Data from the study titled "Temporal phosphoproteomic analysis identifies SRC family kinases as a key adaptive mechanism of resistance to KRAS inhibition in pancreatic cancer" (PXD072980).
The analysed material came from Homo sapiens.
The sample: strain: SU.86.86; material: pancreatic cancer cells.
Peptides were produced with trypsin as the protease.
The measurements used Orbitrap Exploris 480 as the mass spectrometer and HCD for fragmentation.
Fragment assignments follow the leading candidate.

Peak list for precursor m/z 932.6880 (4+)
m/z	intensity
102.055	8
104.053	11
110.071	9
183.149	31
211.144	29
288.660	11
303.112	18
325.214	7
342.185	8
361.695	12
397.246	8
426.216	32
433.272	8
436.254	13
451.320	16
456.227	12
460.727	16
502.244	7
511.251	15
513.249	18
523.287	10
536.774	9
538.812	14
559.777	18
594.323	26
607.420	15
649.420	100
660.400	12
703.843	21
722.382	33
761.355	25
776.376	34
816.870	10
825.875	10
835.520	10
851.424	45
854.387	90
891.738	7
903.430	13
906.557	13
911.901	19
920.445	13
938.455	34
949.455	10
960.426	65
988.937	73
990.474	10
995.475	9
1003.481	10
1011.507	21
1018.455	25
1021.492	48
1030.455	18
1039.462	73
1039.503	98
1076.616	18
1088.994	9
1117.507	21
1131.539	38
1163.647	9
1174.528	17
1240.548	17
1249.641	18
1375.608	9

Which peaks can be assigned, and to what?
451.32 y1 +K(+304.21)
607.42 y2 +R
397.25 y4++ +AD
1076.62 y6 +PW
538.81 y6++
1163.65 y7 +S
703.84 y8++ +Y(+79.97)
761.36 y9++ +D
825.88 y10++ +E
854.39 y11++ +G
911.90 y12++ +D
960.43 y13++ +P
988.94 y14++ +G
1039.46 y15++ +T
1088.99 y16++ +V
1117.51 y17++ +G
1174.53 y18++ +N
436.25 b1 +(+304.21)-M
523.29 b2 +S
594.32 b3 +A
722.38 b4 +Q
851.42 b5 +E
938.46 b6 +S
1039.50 b7 +T
1249.64 b9 +PI
816.87 y10-H2O++
1030.46 y15-H2O++
920.45 b6-H2O
1021.49 b7-H2O
1011.51 a7
183.15 internal PI-CO
211.14 internal PI
303.11 internal MNG
342.19 internal PIM
456.23 internal PIMN
513.25 internal PIMNG
102.06 imm(E)
104.05 imm(M)

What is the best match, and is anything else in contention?
(+304.21)-MSAQESTPIMNGVTGPDGEDY(+79.97)SPWADRK(+304.21)
How sure: 99%
Other possibilities: -

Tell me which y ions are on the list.
y1, y2, y4, y6, y7, y8, y9, y10, y11, y12, y13, y14, y15, y16, y17 and y18.

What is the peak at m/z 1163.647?
Peak m/z 1163.647 -> y7: the last 7 residues (SPWADRK), charge 1+.

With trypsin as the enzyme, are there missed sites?
Number missed: 1, directly after R27.

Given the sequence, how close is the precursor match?
Expected m/z 932.6871; deviation +1.0 ppm.